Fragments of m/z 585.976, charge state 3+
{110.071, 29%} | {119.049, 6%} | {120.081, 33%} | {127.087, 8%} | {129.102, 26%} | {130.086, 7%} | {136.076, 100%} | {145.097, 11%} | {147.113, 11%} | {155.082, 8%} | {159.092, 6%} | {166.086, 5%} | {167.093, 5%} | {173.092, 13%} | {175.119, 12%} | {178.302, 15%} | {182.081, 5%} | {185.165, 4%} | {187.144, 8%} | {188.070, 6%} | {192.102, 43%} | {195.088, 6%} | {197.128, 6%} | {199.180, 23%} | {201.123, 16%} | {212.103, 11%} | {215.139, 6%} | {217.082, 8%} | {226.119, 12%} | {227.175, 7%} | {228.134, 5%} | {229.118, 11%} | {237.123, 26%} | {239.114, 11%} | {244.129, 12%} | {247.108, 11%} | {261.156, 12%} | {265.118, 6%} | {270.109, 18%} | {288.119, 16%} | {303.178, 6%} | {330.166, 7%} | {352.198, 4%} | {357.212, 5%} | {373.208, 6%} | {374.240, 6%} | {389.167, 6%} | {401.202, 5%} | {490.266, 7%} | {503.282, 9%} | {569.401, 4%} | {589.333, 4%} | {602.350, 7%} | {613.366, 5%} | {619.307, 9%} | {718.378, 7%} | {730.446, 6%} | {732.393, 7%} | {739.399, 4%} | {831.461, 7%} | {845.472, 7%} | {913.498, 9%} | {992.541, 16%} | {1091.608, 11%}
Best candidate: YTATDIVFDKVEINK
Certainty: 0.99
Theoretical neutral mass: 1754.9091 Da
Bonds covered: 10 of 14
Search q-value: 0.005
Measured neutral mass: 1754.906 Da
Order not shown by the fragments: Y1-T2, A3-I6
Fragment ions: 120.081 (imm F); 129.102 (y1-H2O); 130.086 (y1-NH3); 136.076 (imm Y); 147.113 (y1); 237.123 (a2); 244.129 (y2-NH3); 247.108 (b2-H2O); 261.156 (y2); 265.118 (b2); 270.109 (int(ATD-H2O)); 288.119 (int(ATD)); 330.166 (int(TDI)); 357.212 (y3-NH3); 374.240 (y3); 389.167 (int(TATD)); 401.202 (int(ATDI)); 490.266 (int(VFDK)); 503.282 (y4); 602.350 (y5); 730.446 (y6); 845.472 (y7); 992.541 (y8); 1091.608 (y9)

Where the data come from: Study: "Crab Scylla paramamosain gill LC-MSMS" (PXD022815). Species sampled: Scylla paramamosain. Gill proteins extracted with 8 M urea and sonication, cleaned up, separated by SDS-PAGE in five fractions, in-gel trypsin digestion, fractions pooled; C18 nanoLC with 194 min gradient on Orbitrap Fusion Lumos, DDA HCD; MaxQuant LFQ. Enzymatic digestion was performed using trypsin. The instrument in this experiment was Orbitrap Fusion Lumos; ions were fragmented by HCD.